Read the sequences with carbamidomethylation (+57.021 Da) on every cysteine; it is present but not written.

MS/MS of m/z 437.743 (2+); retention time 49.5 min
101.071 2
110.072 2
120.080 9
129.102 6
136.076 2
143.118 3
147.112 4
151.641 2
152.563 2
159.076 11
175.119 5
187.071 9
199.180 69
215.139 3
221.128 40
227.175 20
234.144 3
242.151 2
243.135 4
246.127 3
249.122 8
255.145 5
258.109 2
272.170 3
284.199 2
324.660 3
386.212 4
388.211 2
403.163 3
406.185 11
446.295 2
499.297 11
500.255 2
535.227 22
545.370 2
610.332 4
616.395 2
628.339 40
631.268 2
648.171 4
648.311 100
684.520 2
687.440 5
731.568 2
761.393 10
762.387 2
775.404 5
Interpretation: LILECAR
Est. probability: 45%
Also possible: LLLECAR - 45%
Annotation (top candidate): 175.119 y1, 199.180 a2, 215.139 int. LE-CO, 227.175 b2, 243.135 int. LE, 324.660 y5++, 403.163 int. LEC, 406.185 y3, 535.227 y4, 648.311 y5, 761.393 y6
Apparently also in the isolation window: TFEINPR [z=2] - 249.122 b2, 272.170 y2, 386.212 y3, 499.297 y4, 628.339 y5, 775.404 y6

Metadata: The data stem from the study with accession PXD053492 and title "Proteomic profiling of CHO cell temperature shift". Organism of origin: Cricetulus griseus. The proteins underwent trypsin digestion. The peptide ions were fragmented by HCD; the mass spectrometer was Orbitrap Eclipse.